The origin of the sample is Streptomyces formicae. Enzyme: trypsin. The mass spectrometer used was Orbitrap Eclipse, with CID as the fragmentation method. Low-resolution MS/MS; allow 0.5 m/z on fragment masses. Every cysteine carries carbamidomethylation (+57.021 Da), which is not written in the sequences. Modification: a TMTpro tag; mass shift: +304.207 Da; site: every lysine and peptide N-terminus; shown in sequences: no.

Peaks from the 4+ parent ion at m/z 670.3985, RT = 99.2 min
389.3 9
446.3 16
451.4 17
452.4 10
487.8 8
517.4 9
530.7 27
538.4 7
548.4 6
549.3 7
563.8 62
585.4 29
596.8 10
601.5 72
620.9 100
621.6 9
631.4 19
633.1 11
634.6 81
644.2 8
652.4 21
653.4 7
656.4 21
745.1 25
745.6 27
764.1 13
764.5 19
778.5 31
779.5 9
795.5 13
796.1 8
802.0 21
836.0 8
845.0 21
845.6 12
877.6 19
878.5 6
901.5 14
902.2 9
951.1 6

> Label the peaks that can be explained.
389.3 (y3 +ITR), 446.3 (y4 +G), 517.4 (y5 +A), 631.4 (y6 +N), 778.5 (y7 +F), 877.6 (y8 +V), 633.1 (b6++), 795.5 (b9++ +PVE), 845.0 (b10++ +V), 901.5 (b11++ +L), 951.1 (b12++ +V), 836.0 (b10-H2O++), 779.5 (y7 13C), 878.5 (y8 13C)

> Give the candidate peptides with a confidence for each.
VKEELGPVEVLVFNAGITR - confident, 99%